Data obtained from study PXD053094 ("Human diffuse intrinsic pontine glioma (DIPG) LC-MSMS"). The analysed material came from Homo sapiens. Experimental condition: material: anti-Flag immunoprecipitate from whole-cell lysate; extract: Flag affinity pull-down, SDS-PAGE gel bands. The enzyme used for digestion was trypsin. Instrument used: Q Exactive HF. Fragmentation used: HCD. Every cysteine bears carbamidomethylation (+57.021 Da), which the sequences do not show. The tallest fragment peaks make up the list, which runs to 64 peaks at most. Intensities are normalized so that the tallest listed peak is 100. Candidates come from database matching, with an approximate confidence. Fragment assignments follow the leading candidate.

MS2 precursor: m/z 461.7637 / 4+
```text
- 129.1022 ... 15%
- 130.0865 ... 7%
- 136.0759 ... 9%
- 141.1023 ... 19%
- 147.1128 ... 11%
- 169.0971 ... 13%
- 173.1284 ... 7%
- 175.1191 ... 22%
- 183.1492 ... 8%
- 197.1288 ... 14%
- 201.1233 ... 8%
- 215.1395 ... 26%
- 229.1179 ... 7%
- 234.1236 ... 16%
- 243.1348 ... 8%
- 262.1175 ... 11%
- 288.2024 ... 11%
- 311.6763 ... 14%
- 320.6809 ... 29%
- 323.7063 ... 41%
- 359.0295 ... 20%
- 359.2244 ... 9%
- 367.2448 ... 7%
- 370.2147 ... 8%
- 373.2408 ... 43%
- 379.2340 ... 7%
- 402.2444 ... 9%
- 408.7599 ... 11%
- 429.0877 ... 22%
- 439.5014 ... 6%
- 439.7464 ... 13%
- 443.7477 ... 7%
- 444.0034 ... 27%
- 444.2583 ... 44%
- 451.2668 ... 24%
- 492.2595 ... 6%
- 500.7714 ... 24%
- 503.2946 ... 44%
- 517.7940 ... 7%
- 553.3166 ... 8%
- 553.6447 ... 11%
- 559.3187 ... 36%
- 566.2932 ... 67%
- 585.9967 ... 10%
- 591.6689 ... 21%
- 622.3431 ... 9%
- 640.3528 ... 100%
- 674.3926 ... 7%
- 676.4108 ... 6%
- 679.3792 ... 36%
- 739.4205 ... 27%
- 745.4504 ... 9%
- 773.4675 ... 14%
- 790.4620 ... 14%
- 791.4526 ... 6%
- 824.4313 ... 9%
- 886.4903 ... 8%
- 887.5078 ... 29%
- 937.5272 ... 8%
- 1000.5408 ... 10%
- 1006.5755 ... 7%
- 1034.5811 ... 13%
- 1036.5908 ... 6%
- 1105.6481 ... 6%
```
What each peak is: 175.12 y1 +R; 288.20 y2 +L; 402.24 y3 +N; 503.29 y4 +T; 640.35 y5 +H; 320.68 y5^2; 739.42 y6 +V; 370.21 y6^2; 886.49 y7 +F; 443.75 y7^2; 1000.54 y8 +N; 500.77 y8^2; 559.32 y14^3; 591.67 y15^3 +P; 444.00 y15^4; 169.10 b2 +AP; 553.32 b10^2; 622.34 y5-H2O; 311.68 y5-H2O^2; 492.26 y8-NH3^2; 141.10 a2; 367.24 int(PIR); 444.26 y15^4+i
Best match: APIRPD[-18.0106]IVNFVHTNLR
Certainty: 80%
Observed mass: 1843.026 Da